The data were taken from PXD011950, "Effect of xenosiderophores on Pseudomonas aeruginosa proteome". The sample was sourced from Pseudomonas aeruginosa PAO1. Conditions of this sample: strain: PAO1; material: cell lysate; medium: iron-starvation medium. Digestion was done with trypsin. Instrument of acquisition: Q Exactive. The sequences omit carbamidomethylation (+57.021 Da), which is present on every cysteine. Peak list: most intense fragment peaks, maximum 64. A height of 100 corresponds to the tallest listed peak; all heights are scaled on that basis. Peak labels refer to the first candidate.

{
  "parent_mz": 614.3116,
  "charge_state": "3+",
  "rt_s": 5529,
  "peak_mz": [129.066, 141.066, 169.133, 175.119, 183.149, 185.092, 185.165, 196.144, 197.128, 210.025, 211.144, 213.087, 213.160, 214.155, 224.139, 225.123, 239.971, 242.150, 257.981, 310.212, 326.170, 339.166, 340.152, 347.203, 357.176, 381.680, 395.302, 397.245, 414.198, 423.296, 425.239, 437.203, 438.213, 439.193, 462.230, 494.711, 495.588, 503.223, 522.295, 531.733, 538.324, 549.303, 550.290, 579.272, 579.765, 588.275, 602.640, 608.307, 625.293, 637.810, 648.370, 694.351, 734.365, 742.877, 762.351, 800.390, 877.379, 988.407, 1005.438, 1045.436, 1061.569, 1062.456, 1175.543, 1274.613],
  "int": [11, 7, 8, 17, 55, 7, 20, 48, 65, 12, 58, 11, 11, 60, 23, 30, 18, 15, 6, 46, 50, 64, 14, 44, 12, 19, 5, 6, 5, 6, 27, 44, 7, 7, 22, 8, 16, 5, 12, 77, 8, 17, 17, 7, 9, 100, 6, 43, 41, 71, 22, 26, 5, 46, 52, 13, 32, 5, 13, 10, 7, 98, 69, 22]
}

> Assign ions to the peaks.
y1 +R = 175.119 | y3 +TA = 347.203 | y4 +D = 462.230 | y5 +Y = 625.293 | y6 +H = 762.351 | y6++ = 381.680 | y7 +D = 877.379 | y7++ = 439.193 | y8 +Q = 1005.438 | y8++ = 503.223 | y9 +G = 1062.456 | y9++ = 531.733 | y10 +I = 1175.543 | y10++ = 588.275 | y11 +V = 1274.613 | y11++ = 637.810 | y12++ +L = 694.351 | y13++ +P = 742.877 | y13+++ = 495.588 | y14++ +D = 800.390 | b2 +QL = 242.150 | b3 +D = 357.176 | y8-NH3 = 988.407 | y8-NH3++ = 494.711 | y9-NH3 = 1045.436 | y10-H2O++ = 579.272 | y10-NH3++ = 579.765 | y13-NH3++ = 734.365 | b2-H2O = 224.139 | b2-NH3 = 225.123 | b3-H2O = 339.166 | b3-NH3 = 340.152 | b4-NH3 = 437.203 | b5-H2O = 549.303 | b5-NH3 = 550.290 | b6-H2O = 648.370 | b10-H2O = 1061.569 | a2 = 214.155 | parent-H2O+++ = 608.307 | internal-PL-CO = 183.149 | internal-DP-CO = 185.092 | internal-LV-CO = 185.165 | internal-PL = 211.144 | internal-DP = 213.087 | internal-LV = 213.160 | internal-PLV = 310.212 | internal-LDP = 326.170 | internal-IGQD = 414.198 | internal-PLVI = 423.296 | internal-DPLV = 425.239

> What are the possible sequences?
QLDPLVIGQDHYDTAR
Assignment confidence: 99%